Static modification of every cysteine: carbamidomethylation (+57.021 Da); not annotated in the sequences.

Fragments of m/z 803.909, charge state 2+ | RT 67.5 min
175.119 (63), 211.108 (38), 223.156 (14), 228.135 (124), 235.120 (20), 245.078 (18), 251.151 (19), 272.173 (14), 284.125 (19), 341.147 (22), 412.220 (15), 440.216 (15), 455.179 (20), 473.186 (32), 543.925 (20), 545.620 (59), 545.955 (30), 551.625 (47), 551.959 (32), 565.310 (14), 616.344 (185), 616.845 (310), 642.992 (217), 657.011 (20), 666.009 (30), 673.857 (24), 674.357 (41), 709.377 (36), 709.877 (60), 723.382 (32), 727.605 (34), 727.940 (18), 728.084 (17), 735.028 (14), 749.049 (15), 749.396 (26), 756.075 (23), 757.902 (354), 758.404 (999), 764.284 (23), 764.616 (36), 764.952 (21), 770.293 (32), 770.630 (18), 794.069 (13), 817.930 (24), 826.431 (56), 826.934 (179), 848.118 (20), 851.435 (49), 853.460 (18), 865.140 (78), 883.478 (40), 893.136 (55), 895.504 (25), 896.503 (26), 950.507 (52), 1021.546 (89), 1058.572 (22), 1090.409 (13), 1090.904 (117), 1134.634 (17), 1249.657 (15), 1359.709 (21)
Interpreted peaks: [(1021.55, "y9"), (175.12, "y1"), (950.51, "y8"), (851.44, "y7"), (723.38, "y6"), (473.19, "b4"), (455.18, "b4-H2O"), (245.08, "b2"), (1134.63, "y10"), (1249.66, "y11"), (565.31, "y4")]
Leading candidate: EDLDIAVQSAYVQR
How sure: 0.90
Mods: none
Matched intensity: 10%
From protein: Uncharacterized protein (CHLRE_14g625750v5, A0A2K3CYB4)
Location: 208-221
Residues whose order the peaks leave open: E1-D2, S9-A10, Y11-Q13

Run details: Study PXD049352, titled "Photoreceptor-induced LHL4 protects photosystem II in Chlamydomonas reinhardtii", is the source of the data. Sample species: Chlamydomonas reinhardtii. Mildly lysed cells crosslinked with DMTMM, thylakoids purified and separated by BN-PAGE; LHL4 bands excised, re-crosslinked, in-gel digested; 180 min LC gradient, Orbitrap Exploris 480, stepped HCD, charge 3-8. The digestion used trypsin. Tandem mass spectra were obtained on Orbitrap Exploris 480.